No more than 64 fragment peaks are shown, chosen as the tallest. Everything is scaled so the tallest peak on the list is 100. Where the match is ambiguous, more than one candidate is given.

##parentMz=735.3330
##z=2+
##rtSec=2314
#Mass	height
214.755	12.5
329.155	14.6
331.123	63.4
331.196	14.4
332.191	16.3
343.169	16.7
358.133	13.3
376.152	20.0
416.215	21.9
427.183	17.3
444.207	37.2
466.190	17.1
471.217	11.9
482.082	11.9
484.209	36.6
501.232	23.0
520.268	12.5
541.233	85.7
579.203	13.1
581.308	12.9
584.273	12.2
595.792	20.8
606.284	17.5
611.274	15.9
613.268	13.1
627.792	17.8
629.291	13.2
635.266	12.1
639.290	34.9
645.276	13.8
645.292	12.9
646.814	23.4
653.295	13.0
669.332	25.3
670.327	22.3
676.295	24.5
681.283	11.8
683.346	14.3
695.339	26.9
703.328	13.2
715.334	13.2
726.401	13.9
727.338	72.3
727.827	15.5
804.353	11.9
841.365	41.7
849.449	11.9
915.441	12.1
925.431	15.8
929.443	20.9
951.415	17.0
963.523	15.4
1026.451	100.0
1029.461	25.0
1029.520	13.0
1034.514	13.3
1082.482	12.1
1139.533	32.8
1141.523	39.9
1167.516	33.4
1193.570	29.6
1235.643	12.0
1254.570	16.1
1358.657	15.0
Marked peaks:
329.16: y2
541.23: y4
669.33: y5
841.37: y7
1026.45: y9
1139.53: y10
331.12: b3
444.21: b4
501.23: b5
629.29: b6
929.44: b9
1141.52: b11
951.42: y8-H2O
427.18: b4-NH3
484.21: b5-NH3
611.27: b6-H2O
416.22: a4
376.15: int PDY
Putative IDs:
1) SENLGQGDKPDYF: confident, 99%
Molecular formula: C64H92N16O24
Calculated mass: 1468.6470 Da
Mass error: +3.0 ppm
Matched intensity: 44%
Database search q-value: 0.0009
Stretches of unproven order: S1-N3, G7-D8, P10-D11, Y12-F13

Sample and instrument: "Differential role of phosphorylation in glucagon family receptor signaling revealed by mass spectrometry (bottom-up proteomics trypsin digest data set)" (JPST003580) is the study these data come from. The origin of the sample is Homo sapiens. enzyme=trypsin.